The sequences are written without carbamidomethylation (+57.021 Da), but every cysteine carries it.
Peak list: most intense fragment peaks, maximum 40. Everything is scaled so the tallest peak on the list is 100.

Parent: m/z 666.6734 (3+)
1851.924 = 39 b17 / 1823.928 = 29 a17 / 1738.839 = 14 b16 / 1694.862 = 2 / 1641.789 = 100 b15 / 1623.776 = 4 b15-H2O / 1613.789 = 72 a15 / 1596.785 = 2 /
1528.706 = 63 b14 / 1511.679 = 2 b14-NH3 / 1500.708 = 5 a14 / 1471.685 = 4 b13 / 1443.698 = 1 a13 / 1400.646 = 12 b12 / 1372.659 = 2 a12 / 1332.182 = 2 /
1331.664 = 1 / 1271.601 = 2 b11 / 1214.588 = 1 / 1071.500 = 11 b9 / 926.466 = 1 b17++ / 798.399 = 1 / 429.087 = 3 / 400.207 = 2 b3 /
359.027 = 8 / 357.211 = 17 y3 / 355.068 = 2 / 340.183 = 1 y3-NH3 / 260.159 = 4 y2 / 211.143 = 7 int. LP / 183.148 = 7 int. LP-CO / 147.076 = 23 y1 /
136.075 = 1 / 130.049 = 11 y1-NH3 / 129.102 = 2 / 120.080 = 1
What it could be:
#1 GWRPSSREDSLEAGLPLQ | 99%
Chemical formula: C86H136N26O29 | Bonds covered: 9 of 17 | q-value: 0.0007 | From protein: Chromogranin-A (CHGA, P10645) | Location: 393-410

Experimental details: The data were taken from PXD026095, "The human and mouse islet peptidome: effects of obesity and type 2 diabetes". The study covers Homo sapiens and Mus musculus. Take into account that no protease digestion was applied to these peptides. Recorded on Q Exactive.